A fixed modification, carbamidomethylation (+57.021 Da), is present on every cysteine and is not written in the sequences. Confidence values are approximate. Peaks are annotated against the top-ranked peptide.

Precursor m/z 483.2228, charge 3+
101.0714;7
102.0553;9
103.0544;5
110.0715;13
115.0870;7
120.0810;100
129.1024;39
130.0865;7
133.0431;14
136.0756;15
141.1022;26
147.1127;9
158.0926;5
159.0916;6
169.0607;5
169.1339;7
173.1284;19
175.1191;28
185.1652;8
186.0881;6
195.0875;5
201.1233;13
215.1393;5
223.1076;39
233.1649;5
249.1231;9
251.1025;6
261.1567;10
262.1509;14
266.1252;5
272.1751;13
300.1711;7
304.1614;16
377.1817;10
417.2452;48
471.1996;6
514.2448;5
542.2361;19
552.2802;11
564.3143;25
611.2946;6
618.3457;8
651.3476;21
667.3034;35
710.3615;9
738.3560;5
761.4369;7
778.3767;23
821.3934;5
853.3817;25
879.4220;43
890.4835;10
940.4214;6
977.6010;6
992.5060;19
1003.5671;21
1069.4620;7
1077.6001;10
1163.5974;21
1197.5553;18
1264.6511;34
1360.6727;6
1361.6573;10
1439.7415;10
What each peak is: y1 175.1191; y2 304.1614; y3 417.2452; y4 564.3143; y5 651.3476; y7 940.4214; y8 1069.4620; y9 1197.5553; b2 251.1025; y1-NH3 158.0926; a2 223.1076; Imm-E 102.0553; Imm-F 120.0810; Imm-C(cam) 133.0431; Imm-Y 136.0756
Best candidate: SYKEECSFLER [almost certain]
Molecular formula: C62H94N16O22S | Theoretical neutral mass: 1446.6449 Da | Share of listed intensity explained: 37% | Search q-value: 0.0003 | Taxon: Nematostella vectensis

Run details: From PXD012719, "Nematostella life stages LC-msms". The material is from Nematostella vectensis. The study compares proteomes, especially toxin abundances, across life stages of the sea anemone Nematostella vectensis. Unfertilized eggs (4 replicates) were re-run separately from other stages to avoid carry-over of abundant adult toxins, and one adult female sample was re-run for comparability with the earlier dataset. Digested with trypsin. Instrument = Q Exactive. Peaks come from MaxQuant's processed lists, in which most multiply charged fragments are given as 1+.